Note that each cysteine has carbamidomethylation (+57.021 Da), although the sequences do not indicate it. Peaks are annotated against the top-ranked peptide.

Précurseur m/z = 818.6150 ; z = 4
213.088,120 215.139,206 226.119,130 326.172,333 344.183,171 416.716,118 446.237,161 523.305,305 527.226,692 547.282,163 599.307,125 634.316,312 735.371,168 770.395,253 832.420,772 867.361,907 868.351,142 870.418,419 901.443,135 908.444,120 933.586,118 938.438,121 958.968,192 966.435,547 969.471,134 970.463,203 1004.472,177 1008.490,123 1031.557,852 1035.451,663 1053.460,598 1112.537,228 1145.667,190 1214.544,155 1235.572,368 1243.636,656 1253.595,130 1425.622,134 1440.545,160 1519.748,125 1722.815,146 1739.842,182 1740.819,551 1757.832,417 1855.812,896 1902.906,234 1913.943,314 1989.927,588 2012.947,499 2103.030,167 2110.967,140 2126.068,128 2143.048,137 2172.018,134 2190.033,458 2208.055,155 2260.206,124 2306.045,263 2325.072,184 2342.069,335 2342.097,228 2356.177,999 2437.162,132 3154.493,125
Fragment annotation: y4 (446.237) | y5 +T (547.282) | y6 +S (634.316) | y7 +T (735.371) | y8 +P (832.420) | y8^2 (416.716) | y17 (1855.812) | y21 (2306.045) | b6 (527.226) | b9 +PQD (867.361) | b10 +V (966.435) | b11 +S (1053.460) | b13 +LS (1253.595) | y9-H3PO4 (901.443) | y17-H3PO4 (1757.832) | y19-H3PO4^2 (1004.472) | y21-H3PO4 (2208.055) | b11-H2O (1035.451) | b13-H2O (1235.572) | b23-H3PO4 (2342.069) | a10 (938.438) | int PQ (226.119) | int PQHHV (599.307)
Peptide call: SGSSHAPQDVSLSYPQHHVGNSS(ph)PTSTSPSR
Reliability: 85%
Calculated monoisotopic mass: 3270.4327 Da | Mass error: -0.6 ppm | Intensity explained: 44% | Cleavages seen: 11 of 30 | Precursor neutral mass: 3270.431 Da

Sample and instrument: Sample from Homo sapiens. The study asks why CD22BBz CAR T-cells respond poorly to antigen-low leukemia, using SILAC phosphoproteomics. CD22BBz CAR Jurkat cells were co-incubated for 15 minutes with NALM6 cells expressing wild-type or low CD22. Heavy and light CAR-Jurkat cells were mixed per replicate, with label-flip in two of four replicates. Protease for the digest: trypsin. Run on Q Exactive HF-X. Processing: isotope clusters collapsed and converted to charge 1; other peaks left as measured.